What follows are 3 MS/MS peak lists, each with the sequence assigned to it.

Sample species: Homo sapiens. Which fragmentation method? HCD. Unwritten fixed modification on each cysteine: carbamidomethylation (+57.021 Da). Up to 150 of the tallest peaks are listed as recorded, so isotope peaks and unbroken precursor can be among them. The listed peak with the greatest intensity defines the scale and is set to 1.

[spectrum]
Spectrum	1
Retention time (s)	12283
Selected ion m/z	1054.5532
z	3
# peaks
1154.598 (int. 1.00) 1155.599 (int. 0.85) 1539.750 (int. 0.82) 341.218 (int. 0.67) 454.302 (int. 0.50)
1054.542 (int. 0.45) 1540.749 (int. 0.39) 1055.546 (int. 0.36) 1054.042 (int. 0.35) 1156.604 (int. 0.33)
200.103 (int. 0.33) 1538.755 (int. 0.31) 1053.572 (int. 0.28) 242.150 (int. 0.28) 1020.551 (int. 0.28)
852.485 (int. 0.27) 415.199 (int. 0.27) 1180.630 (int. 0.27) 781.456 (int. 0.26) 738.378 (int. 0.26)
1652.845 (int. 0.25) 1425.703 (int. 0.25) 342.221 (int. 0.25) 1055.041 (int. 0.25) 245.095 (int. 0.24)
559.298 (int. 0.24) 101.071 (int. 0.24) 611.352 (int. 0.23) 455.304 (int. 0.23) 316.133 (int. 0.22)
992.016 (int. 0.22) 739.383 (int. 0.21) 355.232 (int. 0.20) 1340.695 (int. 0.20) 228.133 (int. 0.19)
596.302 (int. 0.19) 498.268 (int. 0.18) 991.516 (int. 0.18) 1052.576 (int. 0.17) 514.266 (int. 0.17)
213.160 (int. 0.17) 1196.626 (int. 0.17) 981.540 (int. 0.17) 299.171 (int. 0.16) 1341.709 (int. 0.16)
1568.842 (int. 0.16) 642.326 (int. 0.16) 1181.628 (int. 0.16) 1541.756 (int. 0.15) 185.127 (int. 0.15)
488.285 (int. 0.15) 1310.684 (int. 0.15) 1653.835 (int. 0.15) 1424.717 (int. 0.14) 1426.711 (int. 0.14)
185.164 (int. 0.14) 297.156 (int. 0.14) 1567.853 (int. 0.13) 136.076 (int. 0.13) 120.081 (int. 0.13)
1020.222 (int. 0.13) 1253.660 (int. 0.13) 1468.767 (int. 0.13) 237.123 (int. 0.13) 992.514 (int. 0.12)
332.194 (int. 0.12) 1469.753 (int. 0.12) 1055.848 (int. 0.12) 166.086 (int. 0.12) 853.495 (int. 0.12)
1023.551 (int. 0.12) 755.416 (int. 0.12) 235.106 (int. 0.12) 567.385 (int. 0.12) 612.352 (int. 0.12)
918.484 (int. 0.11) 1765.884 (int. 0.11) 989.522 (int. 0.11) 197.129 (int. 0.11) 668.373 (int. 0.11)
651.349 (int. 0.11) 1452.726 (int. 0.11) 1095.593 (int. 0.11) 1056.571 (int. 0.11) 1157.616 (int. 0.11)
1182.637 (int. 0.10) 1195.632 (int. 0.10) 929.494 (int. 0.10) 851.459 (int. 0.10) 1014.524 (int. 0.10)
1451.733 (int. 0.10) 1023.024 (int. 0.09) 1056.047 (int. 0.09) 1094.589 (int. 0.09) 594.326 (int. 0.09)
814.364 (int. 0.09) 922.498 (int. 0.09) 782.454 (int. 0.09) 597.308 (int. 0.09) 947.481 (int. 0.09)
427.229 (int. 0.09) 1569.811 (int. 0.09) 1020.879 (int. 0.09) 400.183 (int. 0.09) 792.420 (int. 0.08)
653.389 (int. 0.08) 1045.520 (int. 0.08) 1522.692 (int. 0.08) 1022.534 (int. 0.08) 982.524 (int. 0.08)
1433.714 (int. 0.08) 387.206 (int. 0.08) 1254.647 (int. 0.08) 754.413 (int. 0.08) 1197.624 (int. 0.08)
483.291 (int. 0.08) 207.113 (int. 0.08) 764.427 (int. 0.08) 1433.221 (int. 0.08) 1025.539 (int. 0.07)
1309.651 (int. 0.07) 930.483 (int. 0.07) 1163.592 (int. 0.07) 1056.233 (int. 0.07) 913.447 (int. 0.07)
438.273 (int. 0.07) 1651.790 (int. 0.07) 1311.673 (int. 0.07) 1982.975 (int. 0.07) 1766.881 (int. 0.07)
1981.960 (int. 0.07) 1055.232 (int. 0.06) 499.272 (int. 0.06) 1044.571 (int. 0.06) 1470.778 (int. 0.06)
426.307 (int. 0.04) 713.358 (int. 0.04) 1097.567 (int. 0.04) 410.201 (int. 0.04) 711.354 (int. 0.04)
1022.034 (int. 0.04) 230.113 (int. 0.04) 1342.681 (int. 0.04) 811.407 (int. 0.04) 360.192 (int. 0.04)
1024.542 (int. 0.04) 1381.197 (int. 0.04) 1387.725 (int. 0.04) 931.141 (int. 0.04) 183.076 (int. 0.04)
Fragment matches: 166.086 y1 +F; 237.123 y2 +A; 400.183 y3 +Y; 596.302 y5 +PV; 792.420 y7 +PV; 929.494 y8 +H; 1154.598 y11 +PGA; 1253.660 y12 +V; 1340.695 y13 +S; 1468.767 y14 +Q; 1567.853 y15 +V; 991.516 y19 2+; 200.103 b2 +AQ; 299.171 b3 +V; 427.229 b4 +Q; 498.268 b5 +A; 611.352 b6 +L; 668.373 b7 +G; 781.456 b8 +L; 852.485 b9 +A; 981.540 b10 +E; 1052.576 b11 +A; 1180.630 b12 +Q; 1424.717 b14 +PM[Oxidation]; 1451.733 y14-NH3; 982.524 y19-H2O 2+; 183.076 b2-NH3; 410.201 b4-NH3; 594.326 b6-NH3; 651.349 b7-NH3; 764.427 b8-NH3; 1163.592 b12-NH3; 242.150 int(ALG); 297.156 int(AQP); 316.133 int(PM[Oxidation]A); 355.232 int(ALGL); 360.192 int(PVY); 415.199 int(PM[Oxidation]AV); 514.266 int(PM[Oxidation]AVV); 559.298 int(PGAHPV); 642.326 int(PM[Oxidation]AVVQ); 101.071 Imm-Q; 120.081 Imm-F; 136.076 Imm-Y; 499.272 b5 isotope; 597.308 y5 isotope; 612.352 b6 isotope; 782.454 b8 isotope; 853.495 b9 isotope; 992.016 y19 2+ isotope; 992.514 y19 2+ 2nd isotope; 1155.599 y11 isotope; 1156.604 y11 2nd isotope; 1157.616 y11 3rd isotope; 1181.628 b12 isotope; 1182.637 b12 2nd isotope; 1341.709 y13 isotope; 1452.726 y14-NH3 isotope
Best hit: AQVQALGLAEAQPM[Oxidation]AVVQSVPGAHPVPVYAF, 99%
PTMs: oxidation on M14
Organism: Homo sapiens

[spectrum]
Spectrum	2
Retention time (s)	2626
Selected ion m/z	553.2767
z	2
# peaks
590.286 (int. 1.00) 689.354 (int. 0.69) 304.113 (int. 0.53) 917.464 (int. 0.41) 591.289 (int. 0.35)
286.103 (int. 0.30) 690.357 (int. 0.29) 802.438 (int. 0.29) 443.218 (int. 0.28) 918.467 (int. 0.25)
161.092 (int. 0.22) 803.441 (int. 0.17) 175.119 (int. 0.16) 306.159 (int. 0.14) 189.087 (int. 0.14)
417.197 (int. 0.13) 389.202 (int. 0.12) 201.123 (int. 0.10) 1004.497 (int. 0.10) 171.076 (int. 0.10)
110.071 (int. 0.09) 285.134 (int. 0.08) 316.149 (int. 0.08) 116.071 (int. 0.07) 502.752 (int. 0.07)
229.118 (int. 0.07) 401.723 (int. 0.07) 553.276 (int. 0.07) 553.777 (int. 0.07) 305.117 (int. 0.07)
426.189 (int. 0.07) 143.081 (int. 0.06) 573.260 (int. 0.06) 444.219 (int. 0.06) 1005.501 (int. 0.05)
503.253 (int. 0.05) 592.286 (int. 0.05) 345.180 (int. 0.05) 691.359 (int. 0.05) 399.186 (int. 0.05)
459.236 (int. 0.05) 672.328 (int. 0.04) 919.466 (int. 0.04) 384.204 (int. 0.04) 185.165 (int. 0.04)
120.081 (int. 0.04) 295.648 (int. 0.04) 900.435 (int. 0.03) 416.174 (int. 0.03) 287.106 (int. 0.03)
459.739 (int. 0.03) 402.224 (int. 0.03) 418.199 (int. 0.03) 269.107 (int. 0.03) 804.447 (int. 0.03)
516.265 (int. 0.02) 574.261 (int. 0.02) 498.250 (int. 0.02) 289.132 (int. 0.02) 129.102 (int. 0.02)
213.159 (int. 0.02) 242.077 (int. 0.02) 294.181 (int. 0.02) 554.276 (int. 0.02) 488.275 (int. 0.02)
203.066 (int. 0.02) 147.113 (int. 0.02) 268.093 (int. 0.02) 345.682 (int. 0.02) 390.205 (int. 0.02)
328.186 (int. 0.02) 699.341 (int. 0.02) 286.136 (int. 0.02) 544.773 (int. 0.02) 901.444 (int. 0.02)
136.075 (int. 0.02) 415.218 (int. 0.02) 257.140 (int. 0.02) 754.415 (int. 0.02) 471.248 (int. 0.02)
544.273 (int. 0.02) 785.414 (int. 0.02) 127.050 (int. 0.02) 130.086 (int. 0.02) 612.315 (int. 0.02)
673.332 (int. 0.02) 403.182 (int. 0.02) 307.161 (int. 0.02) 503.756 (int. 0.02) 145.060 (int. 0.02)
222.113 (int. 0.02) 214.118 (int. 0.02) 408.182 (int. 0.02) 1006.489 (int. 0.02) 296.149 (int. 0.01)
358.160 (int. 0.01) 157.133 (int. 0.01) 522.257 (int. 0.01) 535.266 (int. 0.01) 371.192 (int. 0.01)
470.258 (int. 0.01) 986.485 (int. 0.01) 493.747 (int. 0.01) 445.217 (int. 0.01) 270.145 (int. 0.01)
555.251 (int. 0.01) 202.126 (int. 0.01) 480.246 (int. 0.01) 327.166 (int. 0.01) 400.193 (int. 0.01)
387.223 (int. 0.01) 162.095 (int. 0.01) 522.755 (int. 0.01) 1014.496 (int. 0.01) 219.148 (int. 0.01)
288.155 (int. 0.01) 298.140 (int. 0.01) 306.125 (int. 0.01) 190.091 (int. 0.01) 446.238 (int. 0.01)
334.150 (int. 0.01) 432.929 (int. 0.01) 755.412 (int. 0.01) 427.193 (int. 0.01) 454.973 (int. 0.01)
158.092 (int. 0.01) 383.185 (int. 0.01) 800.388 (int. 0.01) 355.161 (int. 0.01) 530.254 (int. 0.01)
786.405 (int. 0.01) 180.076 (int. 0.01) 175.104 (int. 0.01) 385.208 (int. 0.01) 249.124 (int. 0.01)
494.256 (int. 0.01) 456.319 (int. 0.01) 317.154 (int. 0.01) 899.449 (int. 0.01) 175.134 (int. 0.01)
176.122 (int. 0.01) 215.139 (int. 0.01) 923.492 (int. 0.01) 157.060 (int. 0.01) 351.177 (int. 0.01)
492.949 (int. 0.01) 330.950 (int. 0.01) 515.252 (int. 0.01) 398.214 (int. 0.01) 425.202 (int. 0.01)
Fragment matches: 175.119 y1 +R; 306.159 y2 +M; 443.218 y3 +H; 590.286 y4 +F; 295.648 y4 2+; 689.354 y5 +V; 345.180 y5 2+; 802.438 y6 +L; 401.723 y6 2+; 917.464 y7 +D; 459.236 y7 2+; 1004.497 y8 +S; 502.752 y8 2+; 189.087 b2 +TS; 304.113 b3 +D; 417.197 b4 +L; 516.265 b5 +V; 800.388 b7 +FH; 158.092 y1-NH3; 289.132 y2-NH3; 426.189 y3-NH3; 573.260 y4-NH3; 672.328 y5-NH3; 785.414 y6-NH3; 899.449 y7-H2O; 900.435 y7-NH3; 986.485 y8-H2O; 493.747 y8-H2O 2+; 171.076 b2-H2O; 286.103 b3-H2O; 399.186 b4-H2O; 498.250 b5-H2O; 161.092 a2; 389.202 a4; 544.273 prec-H2O 2+; 553.276 prec 2+; 185.165 int(LV-CO); 201.123 int(DL-CO); 203.066 int(SD); 213.159 int(LV); 229.118 int(DL); 257.140 int(FH-CO); 269.107 int(HM); 285.134 int(FH); 298.140 int(SDL-H2O); 316.149 int(SDL); 328.186 int(DLV); 384.204 int(VFH); 415.218 int(SDLV); 416.174 int(FHM); 110.071 Imm-H; 120.081 Imm-F; 162.095 a2 isotope; 176.122 y1 isotope; 190.091 b2 isotope; 202.126 int(DL-CO) isotope; 286.136 int(FH) isotope; 287.106 b3-H2O isotope; 296.149 y4 2+ isotope; 305.117 b3 isotope; 307.161 y2 isotope; 317.154 int(SDL) isotope; 345.682 y5 2+ isotope; 385.208 int(VFH) isotope; 390.205 a4 isotope; 400.193 b4-H2O isotope; 402.224 y6 2+ isotope; 418.199 b4 isotope; 427.193 y3-NH3 isotope; 444.219 y3 isotope; 459.739 y7 2+ isotope; 503.253 y8 2+ isotope; 503.756 y8 2+ 2nd isotope; 544.773 prec-H2O 2+ isotope; 553.777 prec 2+ isotope; 554.276 prec 2+ 2nd isotope; 574.261 y4-NH3 isotope; 591.289 y4 isotope; 592.286 y4 2nd isotope; 673.332 y5-NH3 isotope; 690.357 y5 isotope; 691.359 y5 2nd isotope; 803.441 y6 isotope; 804.447 y6 2nd isotope; 901.444 y7-NH3 isotope; 918.467 y7 isotope; 919.466 y7 2nd isotope; 1005.501 y8 isotope
Best hit: TSDLVFHMR, 99%
PTMs: none
Organism: Homo sapiens

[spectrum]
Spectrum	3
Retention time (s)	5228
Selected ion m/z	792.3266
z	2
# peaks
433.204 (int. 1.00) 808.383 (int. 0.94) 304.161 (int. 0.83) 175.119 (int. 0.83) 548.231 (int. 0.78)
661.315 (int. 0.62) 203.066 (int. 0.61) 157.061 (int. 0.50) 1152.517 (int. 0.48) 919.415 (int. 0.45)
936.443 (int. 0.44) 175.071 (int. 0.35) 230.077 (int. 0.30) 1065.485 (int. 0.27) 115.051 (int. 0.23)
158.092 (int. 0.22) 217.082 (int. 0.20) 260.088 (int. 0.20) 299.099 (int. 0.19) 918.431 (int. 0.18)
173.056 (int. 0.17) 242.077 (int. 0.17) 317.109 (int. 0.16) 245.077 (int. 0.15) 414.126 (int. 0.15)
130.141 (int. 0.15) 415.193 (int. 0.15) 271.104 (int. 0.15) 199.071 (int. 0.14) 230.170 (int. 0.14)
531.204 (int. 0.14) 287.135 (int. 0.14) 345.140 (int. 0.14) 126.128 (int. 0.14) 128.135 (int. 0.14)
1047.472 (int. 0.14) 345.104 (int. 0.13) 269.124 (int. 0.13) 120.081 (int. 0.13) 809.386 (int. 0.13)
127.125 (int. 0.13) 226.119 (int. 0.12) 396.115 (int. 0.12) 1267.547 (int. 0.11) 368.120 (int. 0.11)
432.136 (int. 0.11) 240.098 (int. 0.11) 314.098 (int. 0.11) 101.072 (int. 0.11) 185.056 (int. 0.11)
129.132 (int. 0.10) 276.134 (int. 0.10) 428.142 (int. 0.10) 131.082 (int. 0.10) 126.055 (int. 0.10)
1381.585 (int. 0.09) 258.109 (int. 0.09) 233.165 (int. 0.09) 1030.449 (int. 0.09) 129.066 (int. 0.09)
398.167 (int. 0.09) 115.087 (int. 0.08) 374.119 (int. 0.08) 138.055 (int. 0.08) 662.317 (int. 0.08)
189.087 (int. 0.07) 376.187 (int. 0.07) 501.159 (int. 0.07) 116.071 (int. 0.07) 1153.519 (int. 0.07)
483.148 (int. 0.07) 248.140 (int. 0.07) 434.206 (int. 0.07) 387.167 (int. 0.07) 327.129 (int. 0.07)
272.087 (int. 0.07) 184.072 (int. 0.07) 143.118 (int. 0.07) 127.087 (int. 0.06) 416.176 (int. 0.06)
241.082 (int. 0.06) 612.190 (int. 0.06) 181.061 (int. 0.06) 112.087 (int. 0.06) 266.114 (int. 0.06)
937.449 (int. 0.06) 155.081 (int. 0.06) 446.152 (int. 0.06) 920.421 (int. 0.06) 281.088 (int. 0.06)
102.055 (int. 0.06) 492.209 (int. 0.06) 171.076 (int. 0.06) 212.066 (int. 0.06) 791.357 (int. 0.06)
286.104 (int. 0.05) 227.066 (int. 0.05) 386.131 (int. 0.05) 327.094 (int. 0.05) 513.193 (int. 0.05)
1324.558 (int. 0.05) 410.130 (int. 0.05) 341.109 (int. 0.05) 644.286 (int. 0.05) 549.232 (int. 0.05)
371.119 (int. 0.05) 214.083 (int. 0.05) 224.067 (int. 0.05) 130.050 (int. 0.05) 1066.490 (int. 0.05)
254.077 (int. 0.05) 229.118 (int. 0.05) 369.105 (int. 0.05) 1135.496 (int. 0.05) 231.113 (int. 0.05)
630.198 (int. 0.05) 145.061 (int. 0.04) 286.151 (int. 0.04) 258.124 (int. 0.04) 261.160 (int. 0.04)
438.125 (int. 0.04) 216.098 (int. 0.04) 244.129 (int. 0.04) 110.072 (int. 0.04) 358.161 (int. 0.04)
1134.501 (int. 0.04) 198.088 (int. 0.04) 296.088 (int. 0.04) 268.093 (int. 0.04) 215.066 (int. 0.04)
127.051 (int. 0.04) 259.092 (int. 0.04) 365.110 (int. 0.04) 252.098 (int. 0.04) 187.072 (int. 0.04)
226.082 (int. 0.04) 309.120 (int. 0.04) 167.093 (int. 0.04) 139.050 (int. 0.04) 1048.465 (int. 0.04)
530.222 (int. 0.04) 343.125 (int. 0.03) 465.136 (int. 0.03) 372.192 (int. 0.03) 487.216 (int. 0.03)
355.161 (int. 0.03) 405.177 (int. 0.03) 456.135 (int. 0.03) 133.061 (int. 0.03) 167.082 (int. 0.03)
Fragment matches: 175.119 y1 +R; 304.161 y2 +E; 433.204 y3 +E; 548.231 y4 +D; 661.315 y5 +I; 808.383 y6 +F; 936.443 y7 +Q; 1065.485 y8 +E; 1152.517 y9 +S; 1267.547 y10 +D; 1324.558 y11 +G; 1381.585 y12 +G; 203.066 b2 +SD; 260.088 b3 +G; 317.109 b4 +G; 432.136 b5 +D; 158.092 y1-NH3; 286.151 y2-H2O; 287.135 y2-NH3; 415.193 y3-H2O; 416.176 y3-NH3; 530.222 y4-H2O; 531.204 y4-NH3; 644.286 y5-NH3; 918.431 y7-H2O; 919.415 y7-NH3; 1047.472 y8-H2O; 1134.501 y9-H2O; 1135.496 y9-NH3; 185.056 b2-H2O; 242.077 b3-H2O; 299.099 b4-H2O; 414.126 b5-H2O; 501.159 b6-H2O; 630.198 b7-H2O; 175.071 a2; 115.051 int(GG); 145.061 int(DG-CO); 173.056 int(DG); 189.087 int(SE-CO); 199.071 int(SE-H2O); 217.082 int(SE); 227.066 int(DE-H2O); 229.118 int(ID); 230.077 int(DGG); 233.165 int(FI-CO); 240.098 int(EQ-H2O); 241.082 int(EE-H2O); 245.077 int(DE); 248.140 int(QF-CO); 258.109 int(EQ); 259.092 int(EE); 261.160 int(FI); 276.134 int(QF); 327.129 int(SEQ-H2O); 345.104 int(DGGD); 345.140 int(SEQ); 358.161 int(IDE); 374.119 int(DEE); 376.187 int(FID); 387.167 int(EQF-H2O); 405.177 int(EQF); 492.209 int(SEQF); 101.072 Imm-Q; 102.055 Imm-E; 112.087 Imm-R-NH3; 120.081 Imm-F; 434.206 y3 isotope; 549.232 y4 isotope; 662.317 y5 isotope; 809.386 y6 isotope; 920.421 y7-NH3 isotope; 937.449 y7 isotope; 1066.490 y8 isotope; 1153.519 y9 isotope
Best hit: SDGGDSEQFIDEER, 85%; else SDGGDSEQFLDEER, 15%
PTMs: none